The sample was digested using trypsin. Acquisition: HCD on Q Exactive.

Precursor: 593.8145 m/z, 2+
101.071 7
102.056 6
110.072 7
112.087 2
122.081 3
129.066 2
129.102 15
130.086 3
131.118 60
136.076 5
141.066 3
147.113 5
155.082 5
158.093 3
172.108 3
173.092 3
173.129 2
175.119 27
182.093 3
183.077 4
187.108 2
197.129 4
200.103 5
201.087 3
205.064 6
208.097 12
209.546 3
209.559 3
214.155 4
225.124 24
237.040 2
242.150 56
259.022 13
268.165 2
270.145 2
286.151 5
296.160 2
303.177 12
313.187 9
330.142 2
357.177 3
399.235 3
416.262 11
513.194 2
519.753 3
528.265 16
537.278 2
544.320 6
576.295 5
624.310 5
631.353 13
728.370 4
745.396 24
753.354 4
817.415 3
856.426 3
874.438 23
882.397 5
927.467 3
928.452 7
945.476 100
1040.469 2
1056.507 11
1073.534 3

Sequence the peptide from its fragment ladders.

The precursor m/z of 593.8145 at charge 2+ translates to a neutral mass of 1185.614 Da.

y ladder, read from the C-terminal end, beginning with water plus a proton (19.018):
y1 175.119: +156.101 = R
y2 303.177: +128.058 = Q
y3 416.262: +113.085 = L/I
y4 544.320: +128.058 = Q
y5 631.353: +87.033 = S
y6 745.396: +114.043 = N
y7 874.438: +129.042 = E
y8 945.476: +71.038 = A
y9 1073.534: +128.058 = Q
Step from the final y ion to the whole peptide (MH+): 113.09 = L/I

Reading from the N-terminal end, the b series starts at a proton (1.007):
b2 242.150: +241.143 = a gap that may be L/I + Q (this step gives no order)
b3 313.187: +71.037 = A

The match is LQAENSQLQR (calculated mass 1185.610 Da). Caveat: nothing in these steps tells L from I.

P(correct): 0.99
Ions assigned: immonium Q 101.071 | immonium E 102.056 | immonium R-NH3 112.087 | y1-NH3 158.093 | QA-CO internal 172.108 | AE-CO internal 173.092 | y1 175.119 | AE-H2O internal 183.077 | QA internal 200.103 | AE internal 201.087 | a2 214.155 | b2-NH3 225.124 | b2 242.150 | y2-NH3 286.151 | b3-NH3 296.160 | y2 303.177 | b3 313.187 | NSQ internal 330.142 | y3-NH3 399.235 | y3 416.262 | y9-H2O(2+) 528.265 | y4 544.320 | y5 631.353 | y6-NH3 728.370 | y6 745.396 | b7-H2O 753.354 | y7-H2O 856.426 | y7 874.438 | y8-H2O 927.467 | y8-NH3 928.452 | y8 945.476 | y9-NH3 1056.507 | y9 1073.534